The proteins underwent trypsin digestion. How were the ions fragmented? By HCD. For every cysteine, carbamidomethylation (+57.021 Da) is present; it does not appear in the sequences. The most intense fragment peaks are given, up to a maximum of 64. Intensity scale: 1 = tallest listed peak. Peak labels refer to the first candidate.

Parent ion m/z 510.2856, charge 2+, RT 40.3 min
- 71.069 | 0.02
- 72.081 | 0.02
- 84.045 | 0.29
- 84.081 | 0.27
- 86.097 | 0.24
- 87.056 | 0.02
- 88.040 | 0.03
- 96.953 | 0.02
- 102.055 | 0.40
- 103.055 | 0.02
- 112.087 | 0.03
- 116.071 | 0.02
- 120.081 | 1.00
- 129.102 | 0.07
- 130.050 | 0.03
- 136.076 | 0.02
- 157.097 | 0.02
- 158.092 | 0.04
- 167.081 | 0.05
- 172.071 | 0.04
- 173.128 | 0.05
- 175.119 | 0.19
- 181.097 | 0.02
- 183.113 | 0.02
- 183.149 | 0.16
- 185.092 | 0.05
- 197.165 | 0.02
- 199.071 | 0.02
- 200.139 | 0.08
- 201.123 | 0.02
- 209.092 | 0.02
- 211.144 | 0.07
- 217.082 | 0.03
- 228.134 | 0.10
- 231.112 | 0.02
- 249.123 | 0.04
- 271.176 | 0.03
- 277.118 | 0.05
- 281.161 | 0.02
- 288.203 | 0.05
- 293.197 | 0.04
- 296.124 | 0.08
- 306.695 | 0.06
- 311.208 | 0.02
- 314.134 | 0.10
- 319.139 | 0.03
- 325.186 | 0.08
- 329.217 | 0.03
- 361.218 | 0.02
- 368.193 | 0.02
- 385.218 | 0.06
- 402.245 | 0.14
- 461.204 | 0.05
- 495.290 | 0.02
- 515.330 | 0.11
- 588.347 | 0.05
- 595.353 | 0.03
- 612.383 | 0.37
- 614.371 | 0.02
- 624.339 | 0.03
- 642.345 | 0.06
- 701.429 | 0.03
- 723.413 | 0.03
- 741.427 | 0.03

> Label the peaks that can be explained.
175.119 y1 | 361.218 y3 | 588.347 y5 | 701.429 y6 | 172.071 b2 | 319.139 b3 | 158.092 y1-NH3 | 87.056 a1 | 72.081 Imm-V | 86.097 Imm-L/I | 112.087 Imm-R-NH3 | 120.081 Imm-F

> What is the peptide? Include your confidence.
NGFINLVSR
Probability correct: 98%
Apparently also in the isolation window: KSLPSEFEPINLR [z=3] - 288.203 y2 | 329.217 b3 | 402.245 y3 | 515.330 y4 | 612.383 y5 | 642.345 b6 | 741.427 y6